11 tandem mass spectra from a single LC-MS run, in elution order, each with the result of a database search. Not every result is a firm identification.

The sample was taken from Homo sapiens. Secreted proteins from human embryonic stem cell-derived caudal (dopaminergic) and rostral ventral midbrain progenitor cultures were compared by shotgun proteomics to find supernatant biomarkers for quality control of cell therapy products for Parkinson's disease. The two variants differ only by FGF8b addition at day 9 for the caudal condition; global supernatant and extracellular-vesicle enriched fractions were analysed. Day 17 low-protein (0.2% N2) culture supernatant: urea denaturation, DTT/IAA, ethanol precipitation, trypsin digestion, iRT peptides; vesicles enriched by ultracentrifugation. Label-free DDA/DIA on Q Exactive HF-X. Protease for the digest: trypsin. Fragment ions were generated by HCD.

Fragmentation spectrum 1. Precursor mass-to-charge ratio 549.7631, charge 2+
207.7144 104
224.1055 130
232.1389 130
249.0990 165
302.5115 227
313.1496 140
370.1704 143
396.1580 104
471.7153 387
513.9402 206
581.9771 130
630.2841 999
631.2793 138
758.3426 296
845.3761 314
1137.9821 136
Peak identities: y2 = 232.14; y6 = 630.28; y8 = 758.34; y9 = 845.38; y10^2 = 471.72; internal-PSGA = 313.15
Match: VGPSGAPGEDGR, probability 0.90
Formula: C44H71N15O18 | Bonds covered: 5 of 11

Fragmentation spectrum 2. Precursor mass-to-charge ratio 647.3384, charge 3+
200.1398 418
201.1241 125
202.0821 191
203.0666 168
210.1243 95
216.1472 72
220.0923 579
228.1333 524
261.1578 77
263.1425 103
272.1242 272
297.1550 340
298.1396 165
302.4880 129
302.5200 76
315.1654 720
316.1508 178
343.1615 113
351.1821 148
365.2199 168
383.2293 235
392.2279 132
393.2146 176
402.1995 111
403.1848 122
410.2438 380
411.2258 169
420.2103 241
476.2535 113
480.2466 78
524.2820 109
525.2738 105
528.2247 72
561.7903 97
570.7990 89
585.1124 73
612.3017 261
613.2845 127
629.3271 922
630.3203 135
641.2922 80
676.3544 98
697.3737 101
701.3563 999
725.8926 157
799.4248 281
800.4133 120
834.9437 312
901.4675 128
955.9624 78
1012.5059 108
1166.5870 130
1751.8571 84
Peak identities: y3 = 261.16; y5 = 476.25; y7 = 701.36; y7^2 = 351.18; y8 = 800.41; y9 = 901.47; y11 = 1166.59; y12^2 = 676.35; y13^2 = 725.89; y14^2 = 799.42; y15^2 = 834.94; b3 = 272.12; b4 = 343.16; b10^2 = 570.80; y10-NH3 = 1012.51; b10-H2O^2 = 561.79; a4 = 315.17
Match: GDVAFVK(cam)HQTVPQNTGGK, probability 0.70 / GDVAFVKH(cam)QTVPQNTGGK, probability 0.05
The doubt is over which residue is modified.

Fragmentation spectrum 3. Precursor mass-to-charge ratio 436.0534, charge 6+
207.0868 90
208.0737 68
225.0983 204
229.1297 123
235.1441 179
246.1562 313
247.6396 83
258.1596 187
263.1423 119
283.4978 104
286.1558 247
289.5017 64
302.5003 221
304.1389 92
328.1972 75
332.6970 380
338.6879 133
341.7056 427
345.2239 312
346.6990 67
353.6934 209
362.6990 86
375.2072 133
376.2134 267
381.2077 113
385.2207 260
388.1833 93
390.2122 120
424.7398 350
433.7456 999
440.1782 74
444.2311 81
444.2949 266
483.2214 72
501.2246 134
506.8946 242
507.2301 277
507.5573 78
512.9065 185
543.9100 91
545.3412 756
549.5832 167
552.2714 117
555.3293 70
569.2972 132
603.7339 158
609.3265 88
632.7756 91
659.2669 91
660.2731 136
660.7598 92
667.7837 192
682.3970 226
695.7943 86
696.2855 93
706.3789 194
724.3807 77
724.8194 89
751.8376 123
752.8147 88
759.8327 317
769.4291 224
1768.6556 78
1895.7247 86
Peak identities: y2 = 246.16; y3 = 345.22; y4 = 444.29; y5 = 545.34; y6 = 682.40; y6^2 = 341.71; y7 = 769.43; y7^2 = 385.22; y8^2 = 433.75; y8^3 = 289.50; b5 = 569.30; b10^2 = 667.78; b11^3 = 483.22; b12^2 = 759.83; b12^3 = 506.89; b13^3 = 549.58; y2-NH3 = 229.13; y3-NH3 = 328.20; y6-H2O^2 = 332.70; y7-H2O^2 = 376.21; y8-H2O^2 = 424.74; b5-NH3 = 552.27; b10-NH3^2 = 659.27; internal-SH-H2O = 207.09; internal-SH = 225.10; b12^3 M+1 = 507.23
Match: KPVDEYKDC(cys)HLAQVPSHTVVAR, probability 0.85
Formula: C112H179N33O35S2 | Bonds covered: 12 of 21

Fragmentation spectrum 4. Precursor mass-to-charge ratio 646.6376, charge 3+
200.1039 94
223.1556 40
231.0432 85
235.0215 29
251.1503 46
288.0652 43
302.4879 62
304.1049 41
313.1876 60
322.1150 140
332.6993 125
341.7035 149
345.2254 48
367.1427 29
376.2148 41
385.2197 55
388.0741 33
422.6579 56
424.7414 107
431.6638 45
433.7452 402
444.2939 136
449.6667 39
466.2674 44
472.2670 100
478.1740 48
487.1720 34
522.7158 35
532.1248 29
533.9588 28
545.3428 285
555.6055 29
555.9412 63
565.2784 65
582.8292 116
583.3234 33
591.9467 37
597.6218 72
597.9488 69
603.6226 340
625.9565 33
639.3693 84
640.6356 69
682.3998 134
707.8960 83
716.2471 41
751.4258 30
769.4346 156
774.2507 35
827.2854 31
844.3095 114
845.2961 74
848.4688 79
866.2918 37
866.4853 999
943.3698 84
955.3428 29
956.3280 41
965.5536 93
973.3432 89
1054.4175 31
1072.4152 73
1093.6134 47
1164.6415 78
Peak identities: y3 = 345.23; y4 = 444.29; y5 = 545.34; y6 = 682.40; y6^2 = 341.70; y7 = 769.43; y7^2 = 385.22; y8 = 866.49; y8^2 = 433.75; y9 = 965.55; y10 = 1093.61; y11 = 1164.64; y11^2 = 582.83; y12^2 = 639.37; y13^2 = 707.90; y13^3 = 472.27; b4 = 774.25; b5 = 845.30; b6 = 973.34; b6^2 = 487.17; b7 = 1072.42; y6-H2O^2 = 332.70; y7-H2O = 751.43; y7-H2O^2 = 376.21; y8-H2O = 848.47; y8-H2O^2 = 424.74; b5-H2O = 827.29; b6-H2O = 955.34; b6-NH3 = 956.33; b6-H2O^2 = 478.17; b7-H2O = 1054.42; parent-H2O^3 = 640.64; internal-AQ = 200.10; internal-HL-CO = 223.16; internal-HL = 251.15; internal-LAQ = 313.19
Match: DC(gsh)HLAQVPSHTVVAR, probability 0.90
Formula: C79H128N26O27S2 | Bonds covered: 11 of 14

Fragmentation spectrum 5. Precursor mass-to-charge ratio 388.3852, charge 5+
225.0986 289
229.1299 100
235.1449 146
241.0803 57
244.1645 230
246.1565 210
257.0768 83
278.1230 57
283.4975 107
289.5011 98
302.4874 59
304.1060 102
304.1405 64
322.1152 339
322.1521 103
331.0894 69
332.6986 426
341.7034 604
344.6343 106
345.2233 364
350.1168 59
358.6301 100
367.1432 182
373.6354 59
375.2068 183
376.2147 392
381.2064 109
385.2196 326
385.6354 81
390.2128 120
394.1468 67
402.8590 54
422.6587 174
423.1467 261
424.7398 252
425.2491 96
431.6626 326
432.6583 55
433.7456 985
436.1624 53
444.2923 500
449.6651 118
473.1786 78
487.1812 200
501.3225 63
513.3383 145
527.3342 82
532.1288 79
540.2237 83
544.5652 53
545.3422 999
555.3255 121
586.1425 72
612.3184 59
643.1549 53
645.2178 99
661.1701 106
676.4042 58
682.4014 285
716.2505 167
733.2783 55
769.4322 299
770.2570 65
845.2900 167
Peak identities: y2 = 246.16; y3 = 345.22; y4 = 444.29; y5 = 545.34; y6 = 682.40; y6^2 = 341.70; y7 = 769.43; y7^2 = 385.22; y8^2 = 433.75; y8^3 = 289.50; b3 = 661.17; b3^2 = 331.09; b5 = 845.29; b5^2 = 423.15; b6^2 = 487.18; y2-NH3 = 229.13; y5-H2O = 527.33; y6-H2O^2 = 332.70; y7-H2O^2 = 376.21; y8-H2O^2 = 424.74; b3-H2O = 643.15; internal-SH = 225.10; internal-PSH-H2O = 304.14; internal-PSH = 322.15
Match: DC(gsh)HLAQVPSHTVVAR, probability 0.85
Formula: C79H128N26O27S2 | Bonds covered: 10 of 14

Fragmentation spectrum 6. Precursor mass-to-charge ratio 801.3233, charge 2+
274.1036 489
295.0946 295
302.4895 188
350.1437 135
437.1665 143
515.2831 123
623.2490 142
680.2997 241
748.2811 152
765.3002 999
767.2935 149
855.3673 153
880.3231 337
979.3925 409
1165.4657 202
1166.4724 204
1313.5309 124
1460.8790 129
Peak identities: y6 = 765.30; y7 = 880.32; y8 = 979.39; y9 = 1165.47; b3 = 274.10; b4 = 437.17; b5 = 623.25; y6-NH3 = 748.28; y9 M+1 = 1166.47
Match: SGEYWVDPNQGC(cys)K, probability 0.35

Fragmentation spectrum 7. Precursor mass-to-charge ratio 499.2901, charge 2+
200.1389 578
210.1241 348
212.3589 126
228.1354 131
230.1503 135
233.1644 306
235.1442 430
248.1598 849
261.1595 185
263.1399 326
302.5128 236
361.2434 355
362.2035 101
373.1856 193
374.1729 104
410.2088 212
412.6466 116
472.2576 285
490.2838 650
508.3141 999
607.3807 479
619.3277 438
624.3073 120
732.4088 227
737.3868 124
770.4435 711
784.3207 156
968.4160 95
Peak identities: y2 = 248.16; y3 = 361.24; y4 = 508.31; y5 = 607.38; y6 = 770.44; b2 = 228.14; y2-H2O = 230.15; b2-H2O = 210.12; b3-H2O = 373.19; b3-NH3 = 374.17; b4-H2O = 472.26; b5-H2O = 619.33; b6-H2O = 732.41; a2 = 200.14; parent-H2O^2 = 490.28; internal-FL-CO = 233.16; internal-VY-CO = 235.14; internal-FL = 261.16; internal-VY = 263.14; internal-YVF = 410.21
Match: QVYVFLTK, probability 0.99
Formula: C49H76N10O12 | Bonds covered: 5 of 7

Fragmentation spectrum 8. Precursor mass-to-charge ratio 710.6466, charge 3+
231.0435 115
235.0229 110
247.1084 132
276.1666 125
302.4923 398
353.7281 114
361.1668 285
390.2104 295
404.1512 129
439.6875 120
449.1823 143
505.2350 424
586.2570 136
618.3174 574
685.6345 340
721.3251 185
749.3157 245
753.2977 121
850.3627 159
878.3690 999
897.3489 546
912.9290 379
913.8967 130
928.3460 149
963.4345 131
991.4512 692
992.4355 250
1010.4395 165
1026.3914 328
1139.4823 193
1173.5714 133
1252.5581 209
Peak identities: y2 = 276.17; y3 = 390.21; y4 = 505.24; y5 = 618.32; y6 = 1026.39; y7 = 1139.48; y8 = 1252.56; b5 = 586.26; b6 = 749.32; b7 = 878.37; b7^2 = 439.69; b8 = 991.45; y13-H2O^2 = 963.43; a6 = 721.33; a7 = 850.36
Match: ADRDQYELLC(gsh)LDNTR, probability 0.80

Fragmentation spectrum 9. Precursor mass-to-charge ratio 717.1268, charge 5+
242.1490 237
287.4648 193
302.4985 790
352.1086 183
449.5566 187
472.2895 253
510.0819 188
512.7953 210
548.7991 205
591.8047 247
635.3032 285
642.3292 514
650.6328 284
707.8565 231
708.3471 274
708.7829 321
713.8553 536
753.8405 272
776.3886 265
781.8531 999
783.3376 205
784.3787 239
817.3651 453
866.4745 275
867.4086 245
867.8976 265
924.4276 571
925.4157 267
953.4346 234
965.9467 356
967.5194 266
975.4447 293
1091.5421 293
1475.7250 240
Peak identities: y4 = 472.29; y8 = 967.52; y11^2 = 591.80; y12^2 = 642.33; y14^2 = 781.85; y15^2 = 817.37; y16^2 = 867.90; b13^2 = 707.86; b16^2 = 867.41; b17^2 = 924.43; b18-H2O^2 = 965.95
Match: GLTEGLHGFHVHEFGDNTAGC(cys)TSAGPHFNPLSR, probability 0.40

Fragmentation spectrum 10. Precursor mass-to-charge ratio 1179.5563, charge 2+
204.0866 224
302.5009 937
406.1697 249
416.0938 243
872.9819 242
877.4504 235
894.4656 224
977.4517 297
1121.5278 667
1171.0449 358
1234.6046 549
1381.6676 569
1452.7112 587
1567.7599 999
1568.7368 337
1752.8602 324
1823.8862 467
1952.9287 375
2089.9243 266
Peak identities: y9 = 1121.53; y10 = 1234.60; y11 = 1381.67; y12 = 1452.71; y13 = 1567.76; y14 = 1752.86; y15 = 1823.89; y16 = 1952.93; b3 = 406.17; parent-NH3^2 = 1171.04
Match: NYQEAK(cam)DAFLGSFLYEYSR, probability 0.40

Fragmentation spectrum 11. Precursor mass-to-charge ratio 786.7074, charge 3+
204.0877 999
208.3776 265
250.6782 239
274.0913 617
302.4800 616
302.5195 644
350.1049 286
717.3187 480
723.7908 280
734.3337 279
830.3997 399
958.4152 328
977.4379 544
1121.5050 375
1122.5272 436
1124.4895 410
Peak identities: y5 = 717.32; y6 = 830.40; y9 = 1121.51; y18^2 = 1122.53; b8 = 977.44; b9 = 1124.49
Match: NYQEAK(cam)DAFLGSFLYEYSR, probability 0.35